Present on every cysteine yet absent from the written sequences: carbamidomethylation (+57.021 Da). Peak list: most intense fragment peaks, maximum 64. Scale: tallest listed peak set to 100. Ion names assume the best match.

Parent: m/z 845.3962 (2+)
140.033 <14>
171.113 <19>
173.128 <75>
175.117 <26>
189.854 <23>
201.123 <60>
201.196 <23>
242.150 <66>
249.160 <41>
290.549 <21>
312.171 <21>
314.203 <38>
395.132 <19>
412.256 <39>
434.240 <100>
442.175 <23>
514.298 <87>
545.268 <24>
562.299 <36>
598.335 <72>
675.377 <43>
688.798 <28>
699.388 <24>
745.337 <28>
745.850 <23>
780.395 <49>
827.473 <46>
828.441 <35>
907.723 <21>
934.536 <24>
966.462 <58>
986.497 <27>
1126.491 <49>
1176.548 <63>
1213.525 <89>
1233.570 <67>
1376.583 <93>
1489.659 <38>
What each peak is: a2 (173.128), y1 (175.117), b2 (201.123), b3 (314.203), y4 (514.298), y11^2 (688.798), y12^2 (745.337), y6 (780.395), y8 (966.462), y9 (1126.491), y10 (1213.525), y11 (1376.583), y12 (1489.659)
Proposed sequence: SLLYSCGEHEPLER [0.99]
Modified residues: only the fixed ones; Chemical formula: C72H112N20O25S; Calculated monoisotopic mass: 1688.7828 Da; Mass error: -2.9 ppm; Bond coverage: 8 of 13; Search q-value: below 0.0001; Precursor neutral mass: 1688.778 Da

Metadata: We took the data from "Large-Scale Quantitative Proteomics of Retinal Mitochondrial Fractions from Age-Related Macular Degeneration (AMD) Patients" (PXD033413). The sample originates from Homo sapiens. Protease: trypsin. Instrument | Orbitrap Fusion Lumos.